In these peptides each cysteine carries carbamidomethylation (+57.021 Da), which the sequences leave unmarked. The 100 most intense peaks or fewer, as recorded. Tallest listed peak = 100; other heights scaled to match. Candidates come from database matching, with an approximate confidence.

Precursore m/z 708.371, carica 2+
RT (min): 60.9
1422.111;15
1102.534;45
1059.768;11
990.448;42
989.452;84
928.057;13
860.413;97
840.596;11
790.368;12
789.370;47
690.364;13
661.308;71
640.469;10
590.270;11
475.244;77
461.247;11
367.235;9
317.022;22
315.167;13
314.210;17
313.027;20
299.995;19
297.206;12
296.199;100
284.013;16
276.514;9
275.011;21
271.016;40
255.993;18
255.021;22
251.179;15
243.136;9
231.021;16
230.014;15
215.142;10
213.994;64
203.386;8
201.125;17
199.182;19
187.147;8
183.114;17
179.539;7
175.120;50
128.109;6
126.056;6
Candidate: VTLLEAQADYHR (0.99)
Modifications: none; Share of listed intensity explained: 61%; Protein match: Rho GTPase-activating protein 17 (ARHGAP17, Q68EM7); Residues the ladder does not order: V1-T2, Y10-H11
Assignments: 175.120 = y1, 183.114 = b2-H2O, 187.147 = internal TL-CO, 201.125 = b2, 215.142 = internal TL, 243.136 = internal LE, 296.199 = b3-H2O, 314.210 = b3, 475.244 = y3, 590.270 = y4, 661.308 = y5, 789.370 = y6, 790.368 = y6 isotope, 860.413 = y7, 989.452 = y8, 990.448 = y8 isotope, 1102.534 = y9

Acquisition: Origin (species): Homo sapiens. Peptides were fragmented with HCD.